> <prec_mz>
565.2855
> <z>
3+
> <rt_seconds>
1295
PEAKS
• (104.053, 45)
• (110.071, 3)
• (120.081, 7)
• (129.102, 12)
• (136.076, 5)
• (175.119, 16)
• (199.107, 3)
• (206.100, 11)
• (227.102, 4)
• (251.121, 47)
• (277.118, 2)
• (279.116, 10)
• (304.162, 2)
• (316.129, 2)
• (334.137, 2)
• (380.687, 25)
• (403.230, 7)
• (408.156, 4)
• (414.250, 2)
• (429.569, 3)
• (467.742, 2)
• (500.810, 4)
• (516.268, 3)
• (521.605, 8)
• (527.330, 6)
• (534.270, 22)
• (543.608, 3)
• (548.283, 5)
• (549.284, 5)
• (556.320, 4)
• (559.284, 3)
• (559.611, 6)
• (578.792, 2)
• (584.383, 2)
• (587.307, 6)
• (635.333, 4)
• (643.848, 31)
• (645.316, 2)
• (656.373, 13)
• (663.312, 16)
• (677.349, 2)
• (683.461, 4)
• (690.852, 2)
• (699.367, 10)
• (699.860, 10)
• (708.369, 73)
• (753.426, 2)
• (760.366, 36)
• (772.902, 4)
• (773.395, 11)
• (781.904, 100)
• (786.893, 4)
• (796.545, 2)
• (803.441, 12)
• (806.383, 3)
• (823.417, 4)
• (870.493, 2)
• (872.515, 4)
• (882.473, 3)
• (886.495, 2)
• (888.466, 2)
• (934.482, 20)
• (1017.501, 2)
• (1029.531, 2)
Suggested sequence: MFEIREKPEMVER (99%)
Molecular formula: C73H120N20O22S2
Calculated mass: 1692.8327 Da
Error: +1.1 ppm
Explained intensity: 83%
Backbone bonds with an ion: 12 of 12
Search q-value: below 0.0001
From protein: GTPase HflX (hflX, B2UPE7)
Position in protein: 1-13
Species: Akkermansia muciniphila
Order not fixed by the main ion series: none
Fragment matches:
175.12  y_1
304.16  y_2
403.23  y_3
534.27  y_4
663.31  y_5
760.37  y_6
380.69  y_6^2+
888.47  y_7
1017.50  y_8
587.31  y_9^2+
643.85  y_10^2+
429.57  y_10^3+
708.37  y_11^2+
781.90  y_12^2+
521.61  y_12^3+
279.12  b_2
408.16  b_3
677.35  b_5
806.38  b_6
934.48  b_7
467.74  b_7^2+
516.27  b_8^2+
578.79  y_9-NH3^2+
635.33  y_10-NH3^2+
699.37  y_11-H2O^2+
699.86  y_11-NH3^2+
772.90  y_12-H2O^2+
773.40  y_12-NH3^2+
251.12  a_2
559.28  precursor-H2O^3+
559.61  precursor-NH3^3+
199.11  int. PE-CO
227.10  int. PE
277.12  int. FE
527.33  int. IREK
104.05  M immonium
120.08  F immonium

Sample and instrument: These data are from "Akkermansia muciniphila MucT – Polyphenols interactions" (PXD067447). Sampled organism(s): Akkermansia muciniphila ATCC BAA-835. Sample conditions: strain: MucT (ATCC BAA-835); material: cells; medium: basal medium; treatment: vehicle control; time: 12 h. The proteins had been digested by trypsin. Spectra were recorded on Orbitrap Exploris 480 using HCD fragmentation.